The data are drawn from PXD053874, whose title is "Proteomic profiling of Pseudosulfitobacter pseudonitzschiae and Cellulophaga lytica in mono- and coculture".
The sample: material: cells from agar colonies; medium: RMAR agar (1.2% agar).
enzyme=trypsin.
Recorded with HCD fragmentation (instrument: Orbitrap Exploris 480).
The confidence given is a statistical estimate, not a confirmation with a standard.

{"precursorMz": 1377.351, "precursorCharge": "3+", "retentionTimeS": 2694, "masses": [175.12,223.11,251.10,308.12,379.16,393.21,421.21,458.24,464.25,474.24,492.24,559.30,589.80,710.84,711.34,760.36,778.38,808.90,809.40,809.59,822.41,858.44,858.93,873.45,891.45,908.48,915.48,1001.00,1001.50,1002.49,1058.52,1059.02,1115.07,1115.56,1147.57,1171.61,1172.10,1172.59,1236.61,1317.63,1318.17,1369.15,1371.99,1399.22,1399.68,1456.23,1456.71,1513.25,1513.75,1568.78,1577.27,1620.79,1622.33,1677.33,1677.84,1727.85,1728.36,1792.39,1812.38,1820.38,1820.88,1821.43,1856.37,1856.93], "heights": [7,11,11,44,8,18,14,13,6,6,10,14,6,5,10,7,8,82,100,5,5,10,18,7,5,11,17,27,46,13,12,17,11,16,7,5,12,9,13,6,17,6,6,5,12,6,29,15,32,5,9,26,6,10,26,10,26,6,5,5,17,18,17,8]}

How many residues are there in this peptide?
37 residues.

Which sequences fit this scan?
  SYGIAGQTLSQINYYEIIDGEVVPVNEFDAREPGVMR: 99%

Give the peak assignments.
175.12 y(1), 223.11 a(2), 251.10 b(2), 308.12 b(3), 393.21 a(4), 421.21 b(4), 458.24 y(8)++, 464.25 a(5), 474.24 b(5)-H2O, 492.24 b(5), 559.30 y(5), 710.84 y(12)++, 760.36 y(13)++, 778.38 b(8), 808.90 y(14)++, 809.40 y(14)++ isotope, 858.44 y(15)++, 858.93 y(15)++ isotope, 873.45 b(9)-H2O, 891.45 b(9), 915.48 y(8), 1001.00 y(18)++, 1001.50 y(18)++ isotope, 1058.52 y(19)++, 1059.02 y(19)++ isotope, 1115.07 y(20)++, 1171.61 y(21)++, 1172.10 y(21)++ isotope, 1317.63 y(23)++

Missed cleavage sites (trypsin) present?
The missed-cleavage count is 1, with no cut after R31.